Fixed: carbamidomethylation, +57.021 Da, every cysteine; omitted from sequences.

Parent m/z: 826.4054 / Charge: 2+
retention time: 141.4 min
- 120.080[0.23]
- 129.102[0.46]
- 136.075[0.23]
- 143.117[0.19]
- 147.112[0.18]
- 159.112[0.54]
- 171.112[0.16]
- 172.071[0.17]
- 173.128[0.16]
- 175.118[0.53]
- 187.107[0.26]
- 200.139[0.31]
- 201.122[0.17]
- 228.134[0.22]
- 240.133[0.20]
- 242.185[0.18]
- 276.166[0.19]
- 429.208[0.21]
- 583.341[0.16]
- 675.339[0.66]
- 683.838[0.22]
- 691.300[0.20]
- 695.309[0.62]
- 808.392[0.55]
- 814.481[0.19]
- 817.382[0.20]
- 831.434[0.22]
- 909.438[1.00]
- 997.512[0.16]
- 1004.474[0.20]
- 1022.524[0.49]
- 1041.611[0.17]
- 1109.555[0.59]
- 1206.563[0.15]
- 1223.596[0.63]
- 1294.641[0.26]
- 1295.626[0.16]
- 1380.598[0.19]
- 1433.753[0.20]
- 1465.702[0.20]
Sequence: SVGNANSLTINW[Dioxidation]TSR [strong, 85%]
Mods: dioxidation on W12; Monoisotopic mass: 1650.7962 Da; Mass error: +0.1 ppm; Explained intensity: 59%; Cleavages seen: 9 of 14; Measured neutral mass: 1650.796 Da; Order taken from the database: S1-V2, G3-N4, N11-S14
Peak labels: 159.112 [a2] | 172.071 [int GN] | 173.128 [int SL-CO] | 175.118 [y1] | 187.107 [b2] | 200.139 [int IN-CO] | 201.122 [int SL] | 228.134 [int IN] | 429.208 [b5] | 695.309 [y5] | 808.392 [y6] | 909.438 [y7] | 1022.524 [y8] | 1109.555 [y9] | 1206.563 [y10-NH3] | 1223.596 [y10] | 1294.641 [y11] | 1465.702 [y13]

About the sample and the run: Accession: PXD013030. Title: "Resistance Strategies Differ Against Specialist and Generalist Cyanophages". Experimental condition: organism: Synechococcus; treatment: cyanophage infection. The enzyme used for digestion was trypsin. Spectra from Q Exactive, fragmentation method HCD.